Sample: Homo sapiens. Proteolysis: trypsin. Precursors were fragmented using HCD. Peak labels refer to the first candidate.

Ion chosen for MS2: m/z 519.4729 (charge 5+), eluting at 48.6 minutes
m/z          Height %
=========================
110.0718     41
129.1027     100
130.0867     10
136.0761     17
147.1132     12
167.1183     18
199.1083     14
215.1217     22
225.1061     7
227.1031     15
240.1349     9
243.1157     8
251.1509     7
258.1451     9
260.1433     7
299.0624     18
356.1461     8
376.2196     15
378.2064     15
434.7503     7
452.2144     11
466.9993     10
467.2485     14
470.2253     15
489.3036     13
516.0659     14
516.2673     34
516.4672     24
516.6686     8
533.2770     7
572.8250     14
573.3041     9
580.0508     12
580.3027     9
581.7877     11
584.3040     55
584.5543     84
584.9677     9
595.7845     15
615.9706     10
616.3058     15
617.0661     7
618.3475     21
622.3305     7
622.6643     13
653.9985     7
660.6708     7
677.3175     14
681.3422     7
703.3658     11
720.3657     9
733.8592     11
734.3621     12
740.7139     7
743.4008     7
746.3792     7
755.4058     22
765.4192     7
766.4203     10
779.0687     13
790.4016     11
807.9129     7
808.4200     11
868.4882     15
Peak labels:
- y1 +K, 147.1132
- y3 +TQ, 376.2196
- y4 +L, 489.3036
- y5 +E, 618.3475
- y6 +H, 755.4058
- y6^2, 378.2064
- y7 +I, 868.4882
- y7^2, 434.7503
- y9^2 +YI, 572.8250
- y12^2 +GFH, 743.4008
- y13^2 +E, 807.9129
- y15^3 +LH, 622.3305
- y16^3 +D, 660.6708
- y17^3 +K, 703.3658
- y18^3 +E, 746.3792
- b2 +KM, 260.1433
- y1-H2O, 129.1027
- y1-NH3, 130.0867
- y2-NH3, 258.1451
- b2-NH3, 243.1157
- precursor-NH3^5, 516.0659
- internal PEKD, 470.2253
- internal PEKDLH, 720.3657
- imm(H), 110.0718
- imm(Y), 136.0761
- precursor-NH3^5 13C, 516.2673
- precursor-NH3^5 13C2, 516.4672
- precursor-NH3^5 13C3, 516.6686
- y15^3 13C, 622.6643
- y13^2 13C, 808.4200
First choice: KMPEKDLHEGFHYIIHELTQK
Est. probability: 99%
Formula: C118H181N31O33S | Matched intensity: 50% | Bonds covered: 14 of 20 | Protein match: Serpin A12 (SERPINA12, Q8IW75) | Location: 106-126 | Protein's organism: Homo sapiens | Precursor neutral mass: 2592.328 Da | Order not shown by the fragments: K1-M2, L7-H8, G10-H12, Y13-I14, T19-Q20